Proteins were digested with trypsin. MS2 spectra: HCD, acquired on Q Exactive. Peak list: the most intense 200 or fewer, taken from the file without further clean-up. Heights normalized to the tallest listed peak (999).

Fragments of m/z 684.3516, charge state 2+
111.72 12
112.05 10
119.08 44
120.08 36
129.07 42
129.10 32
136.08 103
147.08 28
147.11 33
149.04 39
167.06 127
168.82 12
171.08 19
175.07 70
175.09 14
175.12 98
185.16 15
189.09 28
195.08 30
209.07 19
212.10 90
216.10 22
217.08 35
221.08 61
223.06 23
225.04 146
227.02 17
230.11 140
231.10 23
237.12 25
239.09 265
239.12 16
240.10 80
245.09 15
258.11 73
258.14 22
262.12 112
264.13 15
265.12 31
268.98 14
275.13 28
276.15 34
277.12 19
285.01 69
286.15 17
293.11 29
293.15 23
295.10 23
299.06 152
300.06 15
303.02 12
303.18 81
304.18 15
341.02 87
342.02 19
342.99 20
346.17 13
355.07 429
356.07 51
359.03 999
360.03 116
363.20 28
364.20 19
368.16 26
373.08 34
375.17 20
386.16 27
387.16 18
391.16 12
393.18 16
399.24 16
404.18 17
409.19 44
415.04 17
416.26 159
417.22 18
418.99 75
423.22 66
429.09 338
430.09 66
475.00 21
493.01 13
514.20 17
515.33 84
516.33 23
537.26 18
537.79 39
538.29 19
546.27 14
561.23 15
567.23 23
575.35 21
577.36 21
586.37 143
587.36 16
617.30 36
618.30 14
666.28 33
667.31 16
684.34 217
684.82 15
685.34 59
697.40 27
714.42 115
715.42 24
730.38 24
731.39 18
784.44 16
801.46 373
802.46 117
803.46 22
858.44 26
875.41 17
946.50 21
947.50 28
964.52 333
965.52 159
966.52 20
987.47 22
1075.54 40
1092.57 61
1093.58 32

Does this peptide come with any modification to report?
None.

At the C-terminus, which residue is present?
That is arginine (R).

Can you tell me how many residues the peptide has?
Its length is 12 residues.

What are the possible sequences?
1. SSTQYSQAVIQR (99%)

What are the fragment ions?
136.08 Y immonium, 147.08 a2, 175.07 b2, 175.12 y1, 258.11 b3-H2O, 286.15 y2-NH3, 303.18 y2, 304.18 y2 iso1, 375.17 internal TQY-H2O, 386.16 b4-H2O, 393.18 internal TQY, 399.24 y3-NH3, 404.18 b4, 416.26 y3, 515.33 y4, 516.33 y4 iso1, 537.79 y9-H2O^2, 538.29 y9-H2O^2 iso1, 586.37 y5, 697.40 y6-NH3, 714.42 y6, 715.42 y6 iso1, 784.44 y7-NH3, 801.46 y7, 802.46 y7 iso1, 803.46 y7 iso2, 946.50 y8-H2O, 947.50 y8-NH3, 964.52 y8, 965.52 y8 iso1, 966.52 y8 iso2, 1075.54 y9-NH3, 1092.57 y9, 1093.58 y9 iso1

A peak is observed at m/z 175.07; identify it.
What appears at m/z 175.07 is b2, namely the first 2 residues (SS), charge 1+.

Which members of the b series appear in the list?
b2 and b4.

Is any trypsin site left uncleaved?
There are none.